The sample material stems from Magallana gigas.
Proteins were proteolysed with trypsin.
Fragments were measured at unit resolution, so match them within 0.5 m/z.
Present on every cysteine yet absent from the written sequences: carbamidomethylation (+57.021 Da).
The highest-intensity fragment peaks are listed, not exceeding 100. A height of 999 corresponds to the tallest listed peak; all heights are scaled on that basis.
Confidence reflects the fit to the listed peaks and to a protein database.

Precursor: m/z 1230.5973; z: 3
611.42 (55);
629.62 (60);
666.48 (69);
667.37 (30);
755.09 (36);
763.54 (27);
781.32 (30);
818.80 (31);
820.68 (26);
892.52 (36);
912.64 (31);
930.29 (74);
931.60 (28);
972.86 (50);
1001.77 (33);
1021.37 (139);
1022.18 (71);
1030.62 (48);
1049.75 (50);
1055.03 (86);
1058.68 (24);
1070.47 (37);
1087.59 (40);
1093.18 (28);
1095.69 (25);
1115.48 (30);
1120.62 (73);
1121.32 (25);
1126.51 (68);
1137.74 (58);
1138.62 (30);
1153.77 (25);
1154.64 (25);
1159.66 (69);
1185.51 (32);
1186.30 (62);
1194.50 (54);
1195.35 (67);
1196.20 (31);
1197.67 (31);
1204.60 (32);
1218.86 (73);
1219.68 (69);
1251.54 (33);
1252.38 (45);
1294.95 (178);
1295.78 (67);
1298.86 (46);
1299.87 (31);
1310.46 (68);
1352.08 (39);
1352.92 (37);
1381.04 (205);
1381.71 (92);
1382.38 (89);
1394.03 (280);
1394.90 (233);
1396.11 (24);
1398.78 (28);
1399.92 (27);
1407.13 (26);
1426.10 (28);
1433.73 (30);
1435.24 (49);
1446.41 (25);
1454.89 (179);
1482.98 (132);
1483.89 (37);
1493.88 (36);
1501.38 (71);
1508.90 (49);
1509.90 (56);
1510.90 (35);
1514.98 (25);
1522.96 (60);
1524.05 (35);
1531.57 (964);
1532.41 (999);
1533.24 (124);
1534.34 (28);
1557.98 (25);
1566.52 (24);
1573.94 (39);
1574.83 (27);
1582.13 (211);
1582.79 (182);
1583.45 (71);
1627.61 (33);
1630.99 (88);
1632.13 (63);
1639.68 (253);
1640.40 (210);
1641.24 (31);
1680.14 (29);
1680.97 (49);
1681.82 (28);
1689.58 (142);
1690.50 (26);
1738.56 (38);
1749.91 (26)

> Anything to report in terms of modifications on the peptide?
No, nothing to report.

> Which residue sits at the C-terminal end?
It is arginine (R).

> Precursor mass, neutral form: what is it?
3688.770 Da, the result of (m/z minus 1.00728) times 3.

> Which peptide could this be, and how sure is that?
LTVVDTPGFGDSLNSQDCFKPIIQYIDSQFER
Probability: 0.99

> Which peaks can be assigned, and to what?
1531.57 is y26++, 1639.68 is y28++, 1582.13 is y27++, 1381.04 is y23++, 1294.95 is y21++, 1021.37 is y26+++ or y16-H2O++, 1482.98 is y25++, 1055.03 is y27+++, 1137.74 is y18++, 1509.90 is y12+ M+1, 1508.90 is y12+, 1185.51 is y9+, 781.32 is y6+

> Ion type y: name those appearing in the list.
y6, y9, y12, y18, y21, y23, y25, y26, y27 and y28.

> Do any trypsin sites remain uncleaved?
No, none.

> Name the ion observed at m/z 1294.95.
m/z 1294.95 is identified as y21++, representing the last 21 residues (SLNSQDCFKPIIQYIDSQFER), charge 2+.